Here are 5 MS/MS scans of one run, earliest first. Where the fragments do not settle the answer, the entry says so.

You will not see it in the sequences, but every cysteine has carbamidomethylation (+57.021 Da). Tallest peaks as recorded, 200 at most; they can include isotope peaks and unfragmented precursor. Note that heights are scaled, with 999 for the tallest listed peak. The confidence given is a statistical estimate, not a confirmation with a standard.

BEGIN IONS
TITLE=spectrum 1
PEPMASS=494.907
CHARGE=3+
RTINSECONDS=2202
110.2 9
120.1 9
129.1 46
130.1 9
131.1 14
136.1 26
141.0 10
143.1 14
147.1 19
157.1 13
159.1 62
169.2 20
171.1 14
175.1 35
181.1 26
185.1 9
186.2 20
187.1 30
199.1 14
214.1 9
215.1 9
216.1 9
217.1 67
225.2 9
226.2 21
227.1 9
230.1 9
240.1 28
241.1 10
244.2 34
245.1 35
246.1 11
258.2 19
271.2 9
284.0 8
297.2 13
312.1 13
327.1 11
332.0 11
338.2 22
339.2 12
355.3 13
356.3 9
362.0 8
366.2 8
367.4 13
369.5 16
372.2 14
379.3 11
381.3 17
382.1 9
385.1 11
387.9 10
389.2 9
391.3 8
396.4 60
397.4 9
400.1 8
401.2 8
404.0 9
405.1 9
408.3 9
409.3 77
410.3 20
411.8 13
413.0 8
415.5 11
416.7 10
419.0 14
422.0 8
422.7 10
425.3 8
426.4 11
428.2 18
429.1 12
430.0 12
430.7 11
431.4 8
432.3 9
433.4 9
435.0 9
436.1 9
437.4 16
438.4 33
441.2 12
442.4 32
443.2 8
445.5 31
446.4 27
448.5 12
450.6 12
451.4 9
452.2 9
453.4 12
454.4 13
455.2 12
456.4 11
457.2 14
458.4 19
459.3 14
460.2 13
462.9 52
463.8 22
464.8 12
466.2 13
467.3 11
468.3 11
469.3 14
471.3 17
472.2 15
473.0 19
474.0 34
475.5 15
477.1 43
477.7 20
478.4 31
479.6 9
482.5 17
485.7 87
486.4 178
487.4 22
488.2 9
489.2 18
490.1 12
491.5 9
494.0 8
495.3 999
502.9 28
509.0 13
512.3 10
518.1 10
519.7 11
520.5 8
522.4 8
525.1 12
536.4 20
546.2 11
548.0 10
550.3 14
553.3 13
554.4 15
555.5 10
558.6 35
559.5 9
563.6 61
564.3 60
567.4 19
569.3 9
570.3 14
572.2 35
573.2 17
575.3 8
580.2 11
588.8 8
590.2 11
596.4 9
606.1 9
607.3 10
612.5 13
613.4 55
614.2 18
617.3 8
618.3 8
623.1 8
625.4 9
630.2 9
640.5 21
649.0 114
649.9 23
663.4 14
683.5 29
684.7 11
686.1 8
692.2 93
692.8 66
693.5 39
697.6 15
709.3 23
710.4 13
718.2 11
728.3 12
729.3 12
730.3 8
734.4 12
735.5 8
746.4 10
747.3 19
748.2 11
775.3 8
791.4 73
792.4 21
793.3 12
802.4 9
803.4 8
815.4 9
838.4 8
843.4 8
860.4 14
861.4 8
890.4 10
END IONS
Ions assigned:
mz,ion
175.1,y1 +R
409.3,y3 +PH
572.2,y4 +Y
709.3,y5 +H
462.9,y7^2 +SQ
563.6,y9^2 +SN[Deamidated]
613.4,y10^2 +V
649.0,y11^2 +A
692.2,y12^2 +S
187.1,b2 +VS
258.2,b3 +A
169.2,b2-H2O
240.1,b3-H2O
159.1,a2
489.2,prec-H2O^3
136.1,imm Y
410.3,y3 isotope
573.2,y4 isotope
710.4,y5 isotope
Candidates:
1. VSAVSN[Deamidated]SQHYPHR - 0.90
2. VSAVSNSQ[Deamidated]HYPHR - 0.10
The site of the modification is ambiguous.
Molecular formula: C63H95N21O21

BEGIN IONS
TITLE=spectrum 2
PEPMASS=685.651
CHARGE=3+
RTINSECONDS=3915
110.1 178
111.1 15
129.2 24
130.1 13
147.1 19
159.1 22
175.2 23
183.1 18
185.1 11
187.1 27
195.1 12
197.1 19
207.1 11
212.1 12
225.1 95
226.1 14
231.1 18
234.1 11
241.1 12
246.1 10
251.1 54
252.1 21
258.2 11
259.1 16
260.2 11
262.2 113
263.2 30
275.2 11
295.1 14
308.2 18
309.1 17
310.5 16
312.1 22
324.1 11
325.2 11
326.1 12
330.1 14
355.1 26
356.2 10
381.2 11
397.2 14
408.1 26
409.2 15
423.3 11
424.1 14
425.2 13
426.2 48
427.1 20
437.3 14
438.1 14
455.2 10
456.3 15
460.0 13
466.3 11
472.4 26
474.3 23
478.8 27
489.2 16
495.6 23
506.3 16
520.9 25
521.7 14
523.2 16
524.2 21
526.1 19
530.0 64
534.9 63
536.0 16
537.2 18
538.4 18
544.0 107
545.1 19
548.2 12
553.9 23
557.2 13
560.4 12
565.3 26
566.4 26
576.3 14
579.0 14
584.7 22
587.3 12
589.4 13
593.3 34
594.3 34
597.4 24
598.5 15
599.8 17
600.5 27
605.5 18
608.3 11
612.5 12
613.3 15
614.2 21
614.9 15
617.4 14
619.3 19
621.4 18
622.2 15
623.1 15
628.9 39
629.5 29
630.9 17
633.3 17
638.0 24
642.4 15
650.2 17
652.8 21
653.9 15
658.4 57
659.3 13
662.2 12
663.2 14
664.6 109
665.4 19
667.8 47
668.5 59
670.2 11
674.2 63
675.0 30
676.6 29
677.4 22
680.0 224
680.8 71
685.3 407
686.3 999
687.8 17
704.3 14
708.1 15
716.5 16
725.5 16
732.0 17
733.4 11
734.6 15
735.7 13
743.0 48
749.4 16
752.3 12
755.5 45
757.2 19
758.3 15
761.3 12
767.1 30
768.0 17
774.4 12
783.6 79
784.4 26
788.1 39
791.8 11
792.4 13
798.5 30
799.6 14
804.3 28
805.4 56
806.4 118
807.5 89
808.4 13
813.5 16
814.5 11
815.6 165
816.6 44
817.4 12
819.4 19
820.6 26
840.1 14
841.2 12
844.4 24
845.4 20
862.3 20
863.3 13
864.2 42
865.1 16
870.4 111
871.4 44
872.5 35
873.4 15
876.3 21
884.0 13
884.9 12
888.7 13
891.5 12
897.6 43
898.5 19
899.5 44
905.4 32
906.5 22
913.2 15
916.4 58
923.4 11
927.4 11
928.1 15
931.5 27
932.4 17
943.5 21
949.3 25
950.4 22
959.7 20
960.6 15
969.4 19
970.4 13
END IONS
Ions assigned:
mz,ion
175.2,y1 +R
262.2,y2 +S
524.2,y4 +M[Oxidation]D
870.4,y7 +GW[Trp->Kynurenin]V
969.4,y8 +V
553.9,y9^2 +H
597.4,y10^2 +S
767.1,y13^2 +PLE
815.6,y14^2 +P
959.7,y17^2 +SSN
225.1,b2 +HS
312.1,b3 +S
426.2,b4 +N
523.2,b5 +P
733.4,b7 +PL
862.3,b8 +E
949.3,b9 +S
544.0,b10^2 +H
593.3,b11^2 +V
897.6,b16^2
844.4,b8-H2O
197.1,a2
680.0,prec-H2O^3
110.1,imm H
863.3,b8 isotope
871.4,y7 isotope
970.4,y8 isotope
Candidates:
1. HSSNPPLESHVGW[Trp->Kynurenin]VM[Oxidation]DSR - 0.85
Molecular formula: C86H131N27O30S

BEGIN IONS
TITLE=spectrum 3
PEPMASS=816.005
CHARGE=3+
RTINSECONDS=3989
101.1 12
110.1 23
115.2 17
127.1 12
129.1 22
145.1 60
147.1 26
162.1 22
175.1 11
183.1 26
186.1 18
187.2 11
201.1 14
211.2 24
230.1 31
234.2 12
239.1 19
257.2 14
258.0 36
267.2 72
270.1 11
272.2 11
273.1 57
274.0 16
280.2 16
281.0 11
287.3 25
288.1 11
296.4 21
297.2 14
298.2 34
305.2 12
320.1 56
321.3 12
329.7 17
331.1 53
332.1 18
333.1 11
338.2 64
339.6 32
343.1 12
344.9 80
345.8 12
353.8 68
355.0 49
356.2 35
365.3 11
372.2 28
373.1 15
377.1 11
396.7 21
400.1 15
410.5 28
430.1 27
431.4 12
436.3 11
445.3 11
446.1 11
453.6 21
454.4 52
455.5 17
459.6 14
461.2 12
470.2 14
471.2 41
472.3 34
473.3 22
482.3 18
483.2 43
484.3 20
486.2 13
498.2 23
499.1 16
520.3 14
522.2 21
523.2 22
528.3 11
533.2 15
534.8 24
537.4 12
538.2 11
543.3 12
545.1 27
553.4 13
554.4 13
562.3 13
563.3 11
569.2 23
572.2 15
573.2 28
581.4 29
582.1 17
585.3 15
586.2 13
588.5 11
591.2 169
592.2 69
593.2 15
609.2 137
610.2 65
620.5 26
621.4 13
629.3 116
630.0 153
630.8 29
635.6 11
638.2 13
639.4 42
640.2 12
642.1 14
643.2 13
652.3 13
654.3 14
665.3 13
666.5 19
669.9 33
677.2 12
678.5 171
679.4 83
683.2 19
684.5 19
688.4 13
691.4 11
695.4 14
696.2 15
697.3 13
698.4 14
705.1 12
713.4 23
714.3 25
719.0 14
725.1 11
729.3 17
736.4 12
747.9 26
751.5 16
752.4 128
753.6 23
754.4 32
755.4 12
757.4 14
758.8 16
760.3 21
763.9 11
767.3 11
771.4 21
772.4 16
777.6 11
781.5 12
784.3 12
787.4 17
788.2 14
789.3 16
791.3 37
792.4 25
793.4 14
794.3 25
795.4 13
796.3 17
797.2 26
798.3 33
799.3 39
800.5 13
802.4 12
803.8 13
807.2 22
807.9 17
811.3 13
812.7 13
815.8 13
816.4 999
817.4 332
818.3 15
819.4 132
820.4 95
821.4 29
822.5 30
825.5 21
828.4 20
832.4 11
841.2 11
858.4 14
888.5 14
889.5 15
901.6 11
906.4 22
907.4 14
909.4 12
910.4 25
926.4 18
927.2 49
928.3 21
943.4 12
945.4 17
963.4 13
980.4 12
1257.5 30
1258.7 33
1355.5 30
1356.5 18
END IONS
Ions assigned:
mz,ion
147.1,y1 +K
234.2,y2 +S
331.1,y3 +P
498.2,y4 +S[Phospho]
569.2,y5 +A
683.2,y6 +N
811.3,y7 +Q
926.4,y8 +D
630.0,y11^2 +CGD
1355.5,y12 +P
678.5,y12^2
267.2,b2 +HE
338.2,b3 +A
522.2,b5 +PS
609.2,b6 +S
353.8,b7^2 +P
819.4,b8 +L
906.4,b9 +S
963.4,b10 +G
482.3,b10^2
129.1,y1-H2O
471.2,y5-H3PO4
585.3,y6-H3PO4
713.4,y7-H3PO4
828.4,y8-H3PO4
943.4,y9-H3PO4
320.1,b3-H2O
591.2,b6-H2O
888.5,b9-H2O
945.4,b10-H2O
239.1,a2
592.2,b6-H2O isotope
610.2,b6 isotope
907.4,b9 isotope
1356.5,y12 isotope
Candidates:
1. HEAPSSPLSGQPCGDDQNAS[Phospho]PSK - 0.50
2. HEAPSSPISGQPCGDDQNAS[Phospho]PSK - 0.50
The I/L forms fit the peaks equally well.

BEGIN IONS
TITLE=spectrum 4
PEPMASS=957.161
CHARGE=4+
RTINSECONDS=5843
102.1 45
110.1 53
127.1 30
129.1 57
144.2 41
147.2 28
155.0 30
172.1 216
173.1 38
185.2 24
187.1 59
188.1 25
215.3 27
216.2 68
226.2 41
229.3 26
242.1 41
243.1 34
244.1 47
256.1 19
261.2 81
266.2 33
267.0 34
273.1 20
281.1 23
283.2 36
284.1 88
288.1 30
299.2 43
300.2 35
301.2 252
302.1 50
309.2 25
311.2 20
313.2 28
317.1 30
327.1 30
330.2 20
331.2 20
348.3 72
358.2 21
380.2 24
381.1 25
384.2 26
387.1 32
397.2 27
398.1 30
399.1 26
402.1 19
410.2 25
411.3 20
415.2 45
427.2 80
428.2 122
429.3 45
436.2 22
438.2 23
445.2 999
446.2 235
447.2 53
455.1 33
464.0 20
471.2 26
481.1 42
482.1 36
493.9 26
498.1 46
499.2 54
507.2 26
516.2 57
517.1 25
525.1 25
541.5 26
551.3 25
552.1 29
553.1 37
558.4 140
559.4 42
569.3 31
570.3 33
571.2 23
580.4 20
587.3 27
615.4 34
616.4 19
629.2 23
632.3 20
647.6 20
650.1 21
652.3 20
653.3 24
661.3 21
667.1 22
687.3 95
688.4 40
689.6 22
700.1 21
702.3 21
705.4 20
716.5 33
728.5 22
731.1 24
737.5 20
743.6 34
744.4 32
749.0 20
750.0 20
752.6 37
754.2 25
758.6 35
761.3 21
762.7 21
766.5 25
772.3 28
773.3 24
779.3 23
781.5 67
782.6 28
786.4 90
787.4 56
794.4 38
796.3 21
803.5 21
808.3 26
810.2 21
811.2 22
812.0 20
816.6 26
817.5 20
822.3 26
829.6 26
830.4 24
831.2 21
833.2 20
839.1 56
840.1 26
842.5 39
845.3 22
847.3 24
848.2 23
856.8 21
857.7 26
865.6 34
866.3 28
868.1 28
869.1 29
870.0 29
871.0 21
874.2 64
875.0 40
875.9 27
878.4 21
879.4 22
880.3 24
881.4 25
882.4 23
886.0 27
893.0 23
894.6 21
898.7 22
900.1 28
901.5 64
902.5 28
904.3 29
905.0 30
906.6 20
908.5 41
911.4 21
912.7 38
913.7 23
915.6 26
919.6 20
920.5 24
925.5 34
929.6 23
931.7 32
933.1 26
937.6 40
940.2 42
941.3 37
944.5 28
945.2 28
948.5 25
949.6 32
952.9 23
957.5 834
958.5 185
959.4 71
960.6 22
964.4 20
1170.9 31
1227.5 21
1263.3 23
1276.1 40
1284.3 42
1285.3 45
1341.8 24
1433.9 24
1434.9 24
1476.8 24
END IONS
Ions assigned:
mz,ion
147.2,y1 +K
261.2,y2 +N
445.2,y4 +PS
558.4,y5 +I
687.3,y6 +E
786.4,y7 +V
901.5,y8 +D
172.1,b2 +NG
301.2,b3 +E
415.2,b4 +N
516.2,b5 +T
587.3,b6 +A
428.2,y4-NH3
284.1,b3-NH3
273.1,a3
110.1,imm H
429.3,y4-NH3 isotope
446.2,y4 isotope
517.1,b5 isotope
559.4,y5 isotope
688.4,y6 isotope
787.4,y7 isotope
902.5,y8 isotope
Candidates:
1. NGENTANGEEN[Deamidated]GAHTIANNHTDMMEVDGDVEIPSNK - 0.30
2. NGENTAN[Deamidated]GEENGAHTIANNHTDMMEVDGDVEIPSNK - 0.15
3. NGENTANGEENGAHTIANN[Deamidated]HTDMMEVDGDVEIPSNK - 0.05
4. NGENTANGEENGAHTIAN[Deamidated]NHTDMMEVDGDVEIPSNK - 0.05
The site of the modification is ambiguous.

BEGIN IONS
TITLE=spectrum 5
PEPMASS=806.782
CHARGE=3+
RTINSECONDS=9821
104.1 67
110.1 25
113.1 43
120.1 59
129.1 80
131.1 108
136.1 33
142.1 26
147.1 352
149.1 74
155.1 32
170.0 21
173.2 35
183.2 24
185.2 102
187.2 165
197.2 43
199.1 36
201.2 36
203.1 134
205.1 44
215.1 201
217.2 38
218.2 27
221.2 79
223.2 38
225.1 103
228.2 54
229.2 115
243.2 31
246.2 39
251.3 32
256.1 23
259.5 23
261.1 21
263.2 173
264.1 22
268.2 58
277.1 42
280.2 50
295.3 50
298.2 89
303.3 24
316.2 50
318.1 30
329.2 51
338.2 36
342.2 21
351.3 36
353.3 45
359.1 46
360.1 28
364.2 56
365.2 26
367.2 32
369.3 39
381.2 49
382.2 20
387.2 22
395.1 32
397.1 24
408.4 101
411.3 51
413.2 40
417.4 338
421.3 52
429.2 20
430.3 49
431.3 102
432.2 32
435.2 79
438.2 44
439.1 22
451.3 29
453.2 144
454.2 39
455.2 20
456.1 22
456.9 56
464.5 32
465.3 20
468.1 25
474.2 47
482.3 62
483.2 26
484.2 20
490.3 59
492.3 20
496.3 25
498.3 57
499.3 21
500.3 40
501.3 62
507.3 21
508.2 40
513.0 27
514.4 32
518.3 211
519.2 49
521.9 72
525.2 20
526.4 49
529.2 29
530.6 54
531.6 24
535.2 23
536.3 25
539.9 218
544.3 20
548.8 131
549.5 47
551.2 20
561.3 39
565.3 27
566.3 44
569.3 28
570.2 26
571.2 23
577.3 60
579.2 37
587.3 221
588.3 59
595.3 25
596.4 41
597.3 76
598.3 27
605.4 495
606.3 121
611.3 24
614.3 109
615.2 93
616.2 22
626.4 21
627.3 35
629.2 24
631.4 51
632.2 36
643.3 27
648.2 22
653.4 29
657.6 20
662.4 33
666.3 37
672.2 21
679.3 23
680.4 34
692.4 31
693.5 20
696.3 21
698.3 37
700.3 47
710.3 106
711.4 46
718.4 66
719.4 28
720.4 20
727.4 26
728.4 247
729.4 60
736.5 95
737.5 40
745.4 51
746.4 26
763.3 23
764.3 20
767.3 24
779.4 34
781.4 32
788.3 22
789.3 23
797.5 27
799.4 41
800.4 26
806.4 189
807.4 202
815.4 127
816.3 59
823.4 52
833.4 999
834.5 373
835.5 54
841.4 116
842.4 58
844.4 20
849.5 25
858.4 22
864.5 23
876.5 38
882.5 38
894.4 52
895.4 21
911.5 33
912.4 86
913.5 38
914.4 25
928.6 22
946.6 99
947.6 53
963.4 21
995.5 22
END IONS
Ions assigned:
mz,ion
229.2,y2 +PL
453.2,y4 +HS
566.3,y5 +I
736.5,y7 +GL
833.4,y8 +P
417.4,y8^2
946.6,y9 +L
215.1,b2 +IT
431.3,b4 +TD
728.4,b7 +PTV
841.4,b8 +L
912.4,b9 +A
614.3,b12^2 +TTL
815.4,y8-H2O
587.3,y11-H2O^2
710.3,b7-H2O
548.8,b11-H2O^2
605.4,b12-H2O^2
187.2,a2
298.2,b3-H2O or y3-H2O
432.2,b4 isotope
454.2,y4 isotope
711.4,b7-H2O isotope
729.4,b7 isotope
737.5,y7 isotope
816.3,y8-H2O isotope
834.5,y8 isotope
842.4,b8 isotope
913.5,b9 isotope
947.6,y9 isotope
Candidates:
1. ITTDPTVLATTLNMLPGLIHSPL - 0.99
Molecular formula: C109H184N26O33S

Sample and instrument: Sample species: Mus musculus. The peptides result from digestion with trypsin. Fragment ions were generated by HCD. Low-resolution MS/MS; allow 0.5 m/z on fragment masses.